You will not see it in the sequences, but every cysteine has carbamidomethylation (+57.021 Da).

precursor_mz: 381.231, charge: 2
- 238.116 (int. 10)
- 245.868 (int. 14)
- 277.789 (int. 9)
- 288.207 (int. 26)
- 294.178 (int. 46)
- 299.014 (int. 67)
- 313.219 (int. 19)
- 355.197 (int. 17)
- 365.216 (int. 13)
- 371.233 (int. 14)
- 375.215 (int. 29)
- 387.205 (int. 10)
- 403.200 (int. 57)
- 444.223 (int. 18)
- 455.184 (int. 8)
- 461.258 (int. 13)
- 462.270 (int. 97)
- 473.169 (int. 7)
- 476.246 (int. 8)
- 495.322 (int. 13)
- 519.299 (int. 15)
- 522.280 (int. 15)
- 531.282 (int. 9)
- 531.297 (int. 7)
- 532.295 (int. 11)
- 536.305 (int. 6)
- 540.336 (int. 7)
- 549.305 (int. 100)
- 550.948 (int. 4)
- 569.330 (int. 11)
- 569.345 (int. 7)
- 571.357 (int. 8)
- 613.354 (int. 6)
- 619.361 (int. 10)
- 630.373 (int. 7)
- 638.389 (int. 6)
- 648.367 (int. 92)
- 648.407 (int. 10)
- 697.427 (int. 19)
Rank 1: IVSPAFK
P(correct): 0.99
Calculated monoisotopic mass: 760.4483 Da
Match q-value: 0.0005
From protein: BolA-related transcriptional regulator (CCNA_02589, A0A0H3CCI0)
Location: 37-43
Protein's organism: Caulobacter vibrioides
Ions assigned:
  294.178 y2
  365.216 y3
  462.270 y4
  549.305 y5
  648.367 y6
  531.297 y5-H2O
  355.197 int VSPA

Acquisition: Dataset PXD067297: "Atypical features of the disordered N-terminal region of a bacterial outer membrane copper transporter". Source organism: Caulobacter vibrioides NA1000. Sample details: strain: NA1000; medium: PYE. Proteins were digested with trypsin. These spectra were measured on timsTOF Pro.